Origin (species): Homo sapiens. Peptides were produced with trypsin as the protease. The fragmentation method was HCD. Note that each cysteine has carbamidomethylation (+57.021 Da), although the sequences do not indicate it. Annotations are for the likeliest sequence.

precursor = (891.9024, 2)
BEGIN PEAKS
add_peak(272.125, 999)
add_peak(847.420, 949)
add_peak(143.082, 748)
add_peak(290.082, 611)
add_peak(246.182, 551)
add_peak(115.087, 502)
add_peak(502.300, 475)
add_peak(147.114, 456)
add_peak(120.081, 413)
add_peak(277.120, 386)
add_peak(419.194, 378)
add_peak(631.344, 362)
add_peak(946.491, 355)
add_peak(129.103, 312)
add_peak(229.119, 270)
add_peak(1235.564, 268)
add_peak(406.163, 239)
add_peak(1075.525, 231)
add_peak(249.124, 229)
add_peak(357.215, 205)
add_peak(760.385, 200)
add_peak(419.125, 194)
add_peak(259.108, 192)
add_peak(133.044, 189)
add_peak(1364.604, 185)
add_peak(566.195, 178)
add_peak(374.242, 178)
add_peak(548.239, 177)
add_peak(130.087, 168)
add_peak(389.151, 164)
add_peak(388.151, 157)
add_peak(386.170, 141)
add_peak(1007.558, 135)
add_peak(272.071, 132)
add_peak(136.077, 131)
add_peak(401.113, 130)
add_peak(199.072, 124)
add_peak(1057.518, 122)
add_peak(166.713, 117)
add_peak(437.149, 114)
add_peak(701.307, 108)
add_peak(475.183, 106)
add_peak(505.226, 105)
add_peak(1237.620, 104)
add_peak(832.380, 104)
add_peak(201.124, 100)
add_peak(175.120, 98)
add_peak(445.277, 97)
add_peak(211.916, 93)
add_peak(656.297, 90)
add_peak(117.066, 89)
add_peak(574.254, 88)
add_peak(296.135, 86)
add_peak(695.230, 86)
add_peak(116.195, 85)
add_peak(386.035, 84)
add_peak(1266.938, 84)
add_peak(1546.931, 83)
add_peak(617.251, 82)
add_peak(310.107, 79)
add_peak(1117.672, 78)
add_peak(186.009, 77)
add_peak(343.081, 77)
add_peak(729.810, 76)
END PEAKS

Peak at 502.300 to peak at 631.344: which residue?
Observed difference: 129.044. Matching residue: glutamate (E). Residue mass: 129.043.

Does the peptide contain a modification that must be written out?
Yes, report carbamylation on the N-terminus.

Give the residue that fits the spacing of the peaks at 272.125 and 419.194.
The spacing comes out at 147.069. That corresponds to phenylalanine (F), residue mass 147.068.

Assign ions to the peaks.
y1 = 147.114; y2 = 246.182; y3 = 374.242; y4 = 445.277; y5 = 502.300; y6 = 631.344; y7 = 760.385; y8 = 847.420; y9 = 946.491; y10 = 1075.525; y11 = 1235.564; y12 = 1364.604; b1 = 143.082; b2 = 272.125; b3 = 419.194; b4 = 548.239; y1-H2O = 129.103; y1-NH3 = 130.087; y3-NH3 = 357.215; y10-H2O = 1057.518; a1 = 115.087; internal-EV-CO = 201.124; internal-EV = 229.119; internal-EF-CO = 249.124; internal-EF-H2O = 259.108; internal-EC-H2O = 272.071; internal-EF = 277.120; internal-EC = 290.082; internal-EGAQ = 386.170; internal-EFE-H2O = 388.151; internal-CEV = 389.151; internal-ECE-H2O = 401.113; internal-EFE = 406.163; internal-ECE = 419.125; internal-FEC = 437.149; internal-EFEC = 566.195; imm. F = 120.081; imm. C(cam) = 133.044

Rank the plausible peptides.
1. (+43.01)-VEFECEVSEEGAQVK (prob. 99%)

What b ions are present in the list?
b1, b2, b3 and b4.

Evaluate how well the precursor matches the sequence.
Using the theoretical m/z of 891.8962, one obtains an error of +7.0 ppm.

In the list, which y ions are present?
y1, y2, y3, y4, y5, y6, y7, y8, y9, y10, y11 and y12.